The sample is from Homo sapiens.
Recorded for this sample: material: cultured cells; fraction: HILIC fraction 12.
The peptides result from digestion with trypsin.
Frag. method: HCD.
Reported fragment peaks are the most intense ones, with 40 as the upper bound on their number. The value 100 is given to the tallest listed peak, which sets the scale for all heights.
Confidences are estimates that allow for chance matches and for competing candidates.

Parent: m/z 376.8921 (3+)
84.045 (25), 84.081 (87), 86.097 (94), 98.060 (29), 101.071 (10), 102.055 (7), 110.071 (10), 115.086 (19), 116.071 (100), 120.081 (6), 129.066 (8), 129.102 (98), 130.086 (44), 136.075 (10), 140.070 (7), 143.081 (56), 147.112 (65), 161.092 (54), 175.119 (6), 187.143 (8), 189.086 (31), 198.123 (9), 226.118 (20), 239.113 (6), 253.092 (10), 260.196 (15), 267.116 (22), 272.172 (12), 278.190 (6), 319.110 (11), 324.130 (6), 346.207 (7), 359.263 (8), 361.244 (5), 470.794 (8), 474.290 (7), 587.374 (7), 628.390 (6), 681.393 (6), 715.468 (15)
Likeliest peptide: STPQKLDVIK (near certain)
Chemical formula: C50H89N13O16; Calculated monoisotopic mass: 1127.6550 Da; Mass error: -0.5 ppm; Explained intensity: 60%; Cleavages seen: 7 of 9; Source protein: Serine/threonine-protein kinase Nek9 (NEK9, Q8TD19); Location: 357-366; Species: Homo sapiens; Neutral mass: 1127.654 Da; Order not shown by the fragments: S1-T2, P3-Q4
Annotated peaks:
129.102  y1-H2O
86.097  Imm-L/I
84.081  Imm-K-NH3
147.112  y1
161.092  a2
130.086  y1-NH3
189.086  b2
84.045  Imm-Q-NH3
260.196  y2
715.468  y6
101.071  Imm-Q
470.794  y8 2+
359.263  y3
587.374  y5
474.290  y4
681.393  internal-PQKLDV